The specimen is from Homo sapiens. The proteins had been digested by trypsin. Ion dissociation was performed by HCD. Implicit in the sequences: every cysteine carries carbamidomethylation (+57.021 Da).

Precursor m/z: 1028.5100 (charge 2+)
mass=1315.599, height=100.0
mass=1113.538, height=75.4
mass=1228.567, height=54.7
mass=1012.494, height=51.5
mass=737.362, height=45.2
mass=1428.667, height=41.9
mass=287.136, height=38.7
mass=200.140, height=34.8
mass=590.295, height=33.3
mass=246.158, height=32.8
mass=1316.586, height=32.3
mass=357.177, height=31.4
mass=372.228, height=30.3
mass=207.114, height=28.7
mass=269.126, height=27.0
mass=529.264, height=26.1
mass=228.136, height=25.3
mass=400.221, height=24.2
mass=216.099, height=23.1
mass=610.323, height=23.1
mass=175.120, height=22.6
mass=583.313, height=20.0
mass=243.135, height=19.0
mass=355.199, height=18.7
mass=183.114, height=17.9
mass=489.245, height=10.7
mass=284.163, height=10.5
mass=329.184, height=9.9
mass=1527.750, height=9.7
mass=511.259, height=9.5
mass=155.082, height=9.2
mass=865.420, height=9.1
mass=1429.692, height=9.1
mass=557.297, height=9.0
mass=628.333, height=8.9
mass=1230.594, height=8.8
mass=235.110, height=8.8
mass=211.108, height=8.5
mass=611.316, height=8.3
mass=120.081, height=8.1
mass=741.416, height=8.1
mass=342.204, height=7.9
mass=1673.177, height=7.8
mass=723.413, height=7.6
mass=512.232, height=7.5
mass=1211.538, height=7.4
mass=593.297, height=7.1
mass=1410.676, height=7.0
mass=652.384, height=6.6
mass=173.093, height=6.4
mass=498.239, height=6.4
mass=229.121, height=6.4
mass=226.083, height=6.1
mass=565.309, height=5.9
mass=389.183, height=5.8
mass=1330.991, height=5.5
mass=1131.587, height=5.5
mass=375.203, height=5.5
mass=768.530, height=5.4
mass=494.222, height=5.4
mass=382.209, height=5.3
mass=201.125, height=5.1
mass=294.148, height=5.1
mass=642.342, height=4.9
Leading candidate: ATNIEVLSN[Deamidated]TFQFTNEAR - firm
Elemental formula: C89H138N24O32 | Calculated monoisotopic mass: 2054.9909 Da | Intensity explained: 76% | Protein match: Cold shock domain-containing protein E1 (CSDE1, O75534) | Position in protein: 331-348 | Protein's organism: Homo sapiens | Precursor neutral mass: 2055.005 Da
Ions assigned: 120.081: imm(F) | 155.082: b2-H2O | 173.093: b2 | 175.120: y1 | 183.114: int. LS-H2O | 200.140: int. NI-CO | 201.125: int. LS | 211.108: int. EV-H2O | 216.099: int. TN | 228.136: int. NI | 229.121: int. EV | 243.135: int. IE | 246.158: y2 | 269.126: b3-H2O | 287.136: b3 | 329.184: int. TNI | 342.204: int. IEV | 357.177: int. NIE | 372.228: a4 | 375.203: y3 | 382.209: b4-H2O | 400.221: b4 | 489.245: y4 | 511.259: b5-H2O | 529.264: b5 | 590.295: y5 | 610.323: b6-H2O | 628.333: b6 | 723.413: b7-H2O | 737.362: y6 | 741.416: b7 | 865.420: y7 | 1012.494: y8 | 1113.538: y9 | 1211.538: y10-NH3 | 1228.567: y10 | 1315.599: y11 | 1410.676: y12-H2O | 1527.750: y13